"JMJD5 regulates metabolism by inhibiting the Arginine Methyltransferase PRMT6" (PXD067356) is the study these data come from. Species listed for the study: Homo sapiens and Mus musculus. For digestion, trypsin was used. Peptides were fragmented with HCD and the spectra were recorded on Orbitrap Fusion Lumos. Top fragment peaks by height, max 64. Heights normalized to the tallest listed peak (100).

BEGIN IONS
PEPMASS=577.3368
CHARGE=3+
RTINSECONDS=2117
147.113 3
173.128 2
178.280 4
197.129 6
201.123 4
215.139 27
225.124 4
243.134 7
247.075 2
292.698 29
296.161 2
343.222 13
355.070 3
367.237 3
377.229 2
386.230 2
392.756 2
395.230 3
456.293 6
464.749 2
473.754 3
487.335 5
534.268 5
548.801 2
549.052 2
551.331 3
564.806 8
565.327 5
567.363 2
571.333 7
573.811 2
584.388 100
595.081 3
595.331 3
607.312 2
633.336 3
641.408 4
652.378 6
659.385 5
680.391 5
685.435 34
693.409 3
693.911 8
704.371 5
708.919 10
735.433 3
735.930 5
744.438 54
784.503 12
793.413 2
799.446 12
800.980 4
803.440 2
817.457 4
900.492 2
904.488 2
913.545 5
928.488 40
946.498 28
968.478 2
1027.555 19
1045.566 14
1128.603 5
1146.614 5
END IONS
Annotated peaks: 147.11 y1 | 201.12 y2-NH3 | 215.14 a2 | 225.12 b2-H2O | 243.13 b2 | 292.70 y5(2+) | 296.16 b3-H2O | 343.22 y6(2+) | 392.76 y7(2+) | 395.23 b4-H2O | 464.75 b8-H2O(2+) | 473.75 b8(2+) | 487.34 y4 | 534.27 int. RTFE | 551.33 b5-H2O | 564.81 b10-H2O(2+) | 567.36 y5-NH3 | 571.33 parent-H2O(3+) | 573.81 b10(2+) | 584.39 y5 | 652.38 b6-H2O | 659.39 y11(2+) | 685.44 y6 | 708.92 y12(2+) | 735.43 y13-H2O(2+) | 735.93 y13-NH3(2+) | 744.44 y13(2+) | 784.50 y7 | 799.45 b7-H2O | 800.98 y14(2+) | 817.46 b7 | 913.55 y8 | 928.49 b8-H2O | 946.50 b8 | 1027.56 b9-H2O | 1045.57 b9 | 1128.60 b10-H2O | 1146.61 b10
Candidate: ELAVRTFEVTPIRAK
Estimated confidence: 0.99
Not ruled out: none found
PTMs: none | Calculated monoisotopic mass: 1728.9887 Da | Mass error: -0.0 ppm | Protein: Delta(14)-sterol reductase LBR (LBR, Q14739) | Residues: 191-205 | Species: Homo sapiens | Neutral mass: 1728.989 Da | Residues whose order the peaks leave open: R5-F7, I12-A14